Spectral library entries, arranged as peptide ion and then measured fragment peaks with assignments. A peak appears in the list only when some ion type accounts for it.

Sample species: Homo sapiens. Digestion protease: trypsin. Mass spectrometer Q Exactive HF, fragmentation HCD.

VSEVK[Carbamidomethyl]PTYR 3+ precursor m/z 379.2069
112.087 = 16% R-NH3 immonium
136.076 = 17% Y immonium
158.092 = 15% y1-NH3
159.113 = 17% a2
169.097 = 30% b2-H2O
175.119 = 68% y1
187.107 = 13% b2
361.199 = 20% y5^2
410.736 = 14% y6^2
466.249 = 16% y7-H2O^2
518.774 = 24% y8^2
536.283 = 100% y4
721.396 = 24% y5
820.466 = 16% y6
Est. probability: 0.90

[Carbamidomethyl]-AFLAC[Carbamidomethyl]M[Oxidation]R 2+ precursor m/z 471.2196
101.071 = 51% a1
112.087 = 3% R-NH3 immonium
120.081 = 49% F immonium
175.119 = 15% y1
248.139 = 100% a2
276.134 = 23% b2
418.186 = 7% y3-CH4SO
482.181 = 7% y3
489.224 = 29% y4-CH4SO
553.222 = 32% y4
602.308 = 61% y5-CH4SO
666.306 = 38% y5
749.376 = 15% y6-CH4SO
813.367 = 6% y6
Est. probability: 0.85